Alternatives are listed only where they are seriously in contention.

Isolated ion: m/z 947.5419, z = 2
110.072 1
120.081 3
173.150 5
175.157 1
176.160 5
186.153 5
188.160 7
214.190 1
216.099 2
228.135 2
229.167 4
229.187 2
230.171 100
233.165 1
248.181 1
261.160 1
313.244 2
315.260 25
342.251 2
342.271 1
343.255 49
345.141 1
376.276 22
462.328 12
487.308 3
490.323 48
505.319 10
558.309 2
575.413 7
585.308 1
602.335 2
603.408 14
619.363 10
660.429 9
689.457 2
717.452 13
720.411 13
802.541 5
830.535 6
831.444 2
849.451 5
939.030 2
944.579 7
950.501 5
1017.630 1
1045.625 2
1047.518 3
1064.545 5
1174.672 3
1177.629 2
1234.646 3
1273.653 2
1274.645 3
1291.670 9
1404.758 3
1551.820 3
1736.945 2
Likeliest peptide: [+229.1629]-LFIGGLNTETNEK[+229.1629] [99%]
Precursor mass error: +4.2 ppm; Explained intensity: 91%; Cleavages seen: 12 of 12; Stretches of unproven order: none
Ions assigned:
| m/z | ion |
|---|---|
| 120.081 | F immonium |
| 216.099 | int(NT) |
| 228.135 | int(LN) |
| 230.171 | cleaved tag |
| 233.165 | int(FI-28) |
| 261.160 | int(FI) |
| 315.260 | a1 |
| 343.255 | b1 |
| 345.141 | int(NTE) |
| 376.276 | y1 |
| 462.328 | a2 |
| 487.308 | y2-18 |
| 490.323 | b2 |
| 505.319 | y2 |
| 575.413 | a3 |
| 602.335 | y3-17 |
| 603.408 | b3 |
| 619.363 | y3 |
| 660.429 | b4 |
| 689.457 | a5 |
| 717.452 | b5 |
| 720.411 | y4 |
| 802.541 | a6 |
| 830.535 | b6 |
| 831.444 | y5-18 |
| 849.451 | y5 |
| 939.030 | prec-17^2 |
| 944.579 | b7 |
| 950.501 | y6 |
| 1017.630 | a8 |
| 1045.625 | b8 |
| 1047.518 | y7-17 |
| 1064.545 | y7 |
| 1174.672 | b9 |
| 1177.629 | y8 |
| 1234.646 | y9 |
| 1273.653 | y10-18 |
| 1274.645 | y10-17 |
| 1291.670 | y10 |
| 1404.758 | y11 |
| 1551.820 | y12 |

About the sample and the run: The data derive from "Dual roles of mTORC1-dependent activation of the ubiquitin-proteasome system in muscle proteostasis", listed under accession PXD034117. Species: Mus musculus. Sample conditions: material: skeletal muscle. The enzyme used for digestion was trypsin. Instrument | Q Exactive HF.